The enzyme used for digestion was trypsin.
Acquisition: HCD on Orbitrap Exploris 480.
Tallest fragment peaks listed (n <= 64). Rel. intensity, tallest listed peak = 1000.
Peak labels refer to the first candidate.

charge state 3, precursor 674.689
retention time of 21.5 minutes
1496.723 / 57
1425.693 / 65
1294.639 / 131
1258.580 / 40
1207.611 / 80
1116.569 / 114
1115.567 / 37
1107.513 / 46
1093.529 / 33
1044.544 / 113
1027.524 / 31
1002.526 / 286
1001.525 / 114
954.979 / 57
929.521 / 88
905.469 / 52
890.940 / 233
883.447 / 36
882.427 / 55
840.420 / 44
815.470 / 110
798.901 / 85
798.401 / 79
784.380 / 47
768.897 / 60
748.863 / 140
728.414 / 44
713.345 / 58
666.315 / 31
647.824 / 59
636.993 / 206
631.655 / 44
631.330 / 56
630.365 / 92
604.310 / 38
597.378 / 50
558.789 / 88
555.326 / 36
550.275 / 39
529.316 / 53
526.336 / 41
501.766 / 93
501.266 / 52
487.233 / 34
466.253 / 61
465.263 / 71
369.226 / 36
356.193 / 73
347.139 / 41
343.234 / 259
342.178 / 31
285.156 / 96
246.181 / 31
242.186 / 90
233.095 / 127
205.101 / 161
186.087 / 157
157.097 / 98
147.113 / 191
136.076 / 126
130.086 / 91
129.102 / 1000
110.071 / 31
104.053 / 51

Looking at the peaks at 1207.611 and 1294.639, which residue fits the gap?
Subtraction gives 87.028, which matches the residue mass of serine (S) (87.032).

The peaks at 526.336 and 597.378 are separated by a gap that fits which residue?
The gap comes to 71.042. The residue that fits is alanine (A), residue mass 71.037.

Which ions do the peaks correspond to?
147.113 [y1], 246.181 [y2], 343.234 [y3], 529.316 [y4], 630.365 [y5], 815.470 [y7], 929.521 [y8], 465.263 [y8(2+)], 1044.544 [y9], 1207.611 [y10], 604.310 [y10(2+)], 1294.639 [y11], 647.824 [y11(2+)], 1425.693 [y12], 713.345 [y12(2+)], 1496.723 [y13], 748.863 [y13(2+)], 798.401 [y14(2+)], 890.940 [y16(2+)], 954.979 [y17(2+)], 636.993 [y17(3+)], 242.186 [b2], 526.336 [b5], 597.378 [b6], 728.414 [b7], 1093.529 [b10], 840.420 [b15(2+)], 129.102 [y1-18], 130.086 [y1-17], 1027.524 [y9-17], 882.427 [y16-17(2+)], 356.193 [b7-17(2+)], 186.087 [internal GQ], 285.156 [internal GQV], 104.053 [imm. M], 136.076 [imm. Y], 798.901 [y14(2+) iso1]

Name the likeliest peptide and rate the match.
IKGQVAMSYDNGKTWPVK
Confidence in the match: 99%